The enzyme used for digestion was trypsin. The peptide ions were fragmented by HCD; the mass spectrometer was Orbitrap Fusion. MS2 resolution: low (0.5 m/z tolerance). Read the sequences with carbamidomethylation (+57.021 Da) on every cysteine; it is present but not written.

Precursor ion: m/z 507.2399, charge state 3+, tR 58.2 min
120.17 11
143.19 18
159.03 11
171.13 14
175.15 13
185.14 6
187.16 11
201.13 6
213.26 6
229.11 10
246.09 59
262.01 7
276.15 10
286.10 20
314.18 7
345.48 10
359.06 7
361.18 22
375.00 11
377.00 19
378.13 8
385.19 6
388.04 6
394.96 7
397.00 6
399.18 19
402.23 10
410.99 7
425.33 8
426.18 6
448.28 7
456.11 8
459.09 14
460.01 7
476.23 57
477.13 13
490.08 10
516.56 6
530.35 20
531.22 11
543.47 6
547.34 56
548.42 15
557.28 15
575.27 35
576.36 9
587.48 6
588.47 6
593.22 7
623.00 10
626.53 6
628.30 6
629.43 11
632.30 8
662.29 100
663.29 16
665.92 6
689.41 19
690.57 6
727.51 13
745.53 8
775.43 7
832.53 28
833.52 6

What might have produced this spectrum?
TCDVVIGLDADDAR (prob. 99%)

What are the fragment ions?
662.29 → y6
246.09 → y2
476.23 → y4 or b4
547.34 → y5
575.27 → b5
832.53 → y8
361.18 → y3
377.00 → b3
663.29 → y6 M+1
548.42 → y5 M+1
557.28 → b5-H2O
175.15 → y1
229.11 → y2-NH3
576.36 → b5 M+1
262.01 → b2
359.06 → b3-H2O
775.43 → y7
833.52 → y8 M+1

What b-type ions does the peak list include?
b2, b3 and b5.

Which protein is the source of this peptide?
Methanol oxidation protein MxaJ (mxaJ, A0A2N9AKP6), residues 108 to 121.

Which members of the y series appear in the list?
y1, y2, y3, y5, y6, y7 and y8.

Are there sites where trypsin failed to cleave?
Missed cleavages: none.